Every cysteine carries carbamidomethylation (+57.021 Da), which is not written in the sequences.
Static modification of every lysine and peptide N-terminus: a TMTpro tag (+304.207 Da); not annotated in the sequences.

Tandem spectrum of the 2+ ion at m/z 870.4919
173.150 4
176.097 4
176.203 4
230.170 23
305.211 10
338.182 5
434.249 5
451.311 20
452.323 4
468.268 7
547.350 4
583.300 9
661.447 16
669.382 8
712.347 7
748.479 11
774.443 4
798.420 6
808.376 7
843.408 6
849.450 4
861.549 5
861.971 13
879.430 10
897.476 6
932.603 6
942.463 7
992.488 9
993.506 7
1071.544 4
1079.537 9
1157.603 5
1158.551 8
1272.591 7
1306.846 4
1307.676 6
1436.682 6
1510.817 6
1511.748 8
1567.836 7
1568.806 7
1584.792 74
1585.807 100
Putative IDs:
- ENMEAISPLK (99%)
Elemental formula: C64[13C]14H132N14[15N]4O23S
Calculated monoisotopic mass: 1738.9785 Da
Share of listed intensity explained: 27%
Cleavages seen: 6 of 9
Organism: Homo sapiens
Measured neutral mass: 1738.969 Da
What each peak is:
| m/z | ion |
|---|---|
| 305.211 | intact tag |
| 434.249 | b1 |
| 451.311 | y1 |
| 661.447 | y3 |
| 748.479 | y4 |
| 808.376 | b4 |
| 861.549 | y5 |
| 861.971 | precursor-NH3++ |
| 879.430 | b5 |
| 932.603 | y6 |
| 992.488 | b6 |
| 1079.537 | b7 |
| 1158.551 | b8-H2O |

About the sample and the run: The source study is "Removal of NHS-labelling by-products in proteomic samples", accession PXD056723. The study's record names Homo sapiens and Bos taurus. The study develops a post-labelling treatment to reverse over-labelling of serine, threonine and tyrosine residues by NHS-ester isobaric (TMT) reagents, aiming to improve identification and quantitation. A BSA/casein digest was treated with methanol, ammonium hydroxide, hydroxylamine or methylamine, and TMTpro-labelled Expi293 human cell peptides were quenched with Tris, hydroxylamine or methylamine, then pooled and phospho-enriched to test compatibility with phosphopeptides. Tryptic digests labelled with TMTpro, quenched/treated with Tris, hydroxylamine or methylamine (or methanol, ammonium hydroxide for protein mix, 3 h); channels pooled and phosphopeptides enriched with magnetic Zr IMAC beads; LC-MS/MS on Orbitrap Ascend. The sample: strain: Expi293; material: cell line tryptic peptides; treatment: Tris quench. Digest: trypsin. Tandem mass spectra were obtained on Orbitrap Ascend by means of HCD fragmentation.